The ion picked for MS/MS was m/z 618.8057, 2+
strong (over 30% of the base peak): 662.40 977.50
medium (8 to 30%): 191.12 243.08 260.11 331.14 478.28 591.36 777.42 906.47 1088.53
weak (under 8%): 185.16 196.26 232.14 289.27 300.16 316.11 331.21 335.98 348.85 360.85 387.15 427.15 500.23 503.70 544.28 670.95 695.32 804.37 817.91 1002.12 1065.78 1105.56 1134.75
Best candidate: MQAEDAIFVGR - almost certain, 99%
Formula: C53H85N15O17S | Monoisotopic mass: 1235.5969 Da | Precursor error: -0.0 ppm | Intensity explained: 82% | Cleavages seen: 9 of 10 | Protein match: Glutamyl-tRNA(Gln) amidotransferase subunit A (gatA, Q8KFQ4) | Protein positions: 108-118 | Organism: Chlorobaculum tepidum
Assigned peaks: 977.50: y9+, 662.40: y6+, 260.11: b2+, 906.47: y8+, 777.42: y7+, 478.28: y4+, 1088.53: y10-NH3+, 243.08: b2-NH3+, 591.36: y5+, 331.14: b3+, 544.28: y10-H2O++, 232.14: y2+, 331.21: y3+, 1105.56: y10+, 300.16: internal-DAI, 387.15: internal-AEDA, 316.11: internal-AED

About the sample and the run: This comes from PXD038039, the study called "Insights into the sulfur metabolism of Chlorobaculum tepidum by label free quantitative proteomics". The sample was prepared from Chlorobaculum tepidum TLS. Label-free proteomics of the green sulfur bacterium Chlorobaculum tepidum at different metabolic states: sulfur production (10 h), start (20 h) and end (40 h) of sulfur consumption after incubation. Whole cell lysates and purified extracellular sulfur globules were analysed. Sample conditions: material: whole cell lysate; time: 20 hours post incubation. The protein sample was treated with trypsin for digestion. Fragmentation was carried out by HCD.